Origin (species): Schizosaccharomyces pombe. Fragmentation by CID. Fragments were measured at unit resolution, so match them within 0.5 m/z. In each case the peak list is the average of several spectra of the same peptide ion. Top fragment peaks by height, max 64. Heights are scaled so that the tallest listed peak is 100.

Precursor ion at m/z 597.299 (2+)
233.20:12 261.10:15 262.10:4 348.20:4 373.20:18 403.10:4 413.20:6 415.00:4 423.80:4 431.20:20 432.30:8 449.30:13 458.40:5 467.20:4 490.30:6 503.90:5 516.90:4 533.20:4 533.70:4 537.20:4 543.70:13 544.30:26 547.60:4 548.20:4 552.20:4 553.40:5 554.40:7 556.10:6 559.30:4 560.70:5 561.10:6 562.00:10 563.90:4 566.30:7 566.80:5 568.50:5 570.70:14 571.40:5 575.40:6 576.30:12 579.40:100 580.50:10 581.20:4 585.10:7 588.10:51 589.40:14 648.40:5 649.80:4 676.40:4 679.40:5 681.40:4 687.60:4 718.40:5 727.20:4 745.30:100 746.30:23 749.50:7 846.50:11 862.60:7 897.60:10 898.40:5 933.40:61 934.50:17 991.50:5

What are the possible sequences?
#1 FISTPGTNNSR [99%]

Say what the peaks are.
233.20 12 a2
261.10 15 b2
262.10 4 y2
348.20 4 b3
373.20 18 y7²⁺
403.10 4 ?
413.20 6 ?
415.00 4 ?
423.80 4 ?
431.20 20 b4-H2O
432.30 8 b4-H2O 13C
449.30 13 b4
458.40 5 ?
467.20 4 ?
490.30 6 y4
503.90 5 ?
516.90 4 ?
533.20 4 ?
533.70 4 ?
537.20 4 ?
543.70 13 ?
544.30 26 ?
547.60 4 ?
548.20 4 ?
552.20 4 ?
553.40 5 ?
554.40 7 ?
556.10 6 ?
559.30 4 ?
560.70 5 ?
561.10 6 ?
562.00 10 ?
563.90 4 ?
566.30 7 ?
566.80 5 ?
568.50 5 ?
570.70 14 ?
571.40 5 ?
575.40 6 ?
576.30 12 ?
579.40 100 ?
580.50 10 ?
581.20 4 ?
585.10 7 ?
588.10 51 p-H2O²⁺
589.40 14 ?
648.40 5 ?
649.80 4 ?
676.40 4 ?
679.40 5 ?
681.40 4 ?
687.60 4 ?
718.40 5 ?
727.20 4 ?
745.30 100 y7
746.30 23 y7 13C
749.50 7 ?
846.50 11 y8
862.60 7 ?
897.60 10 ?
898.40 5 ?
933.40 61 y9
934.50 17 y9 13C
991.50 5 a10

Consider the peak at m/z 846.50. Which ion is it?
That's y8 at m/z 846.50, in other words the last 8 residues (TPGTNNSR), charge 1+.

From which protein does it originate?
Enhancer of mRNA-decapping protein 4-like protein pdc1 (pdc1, O13892), residues 476 to 486.

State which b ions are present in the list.
b2, b3 and b4.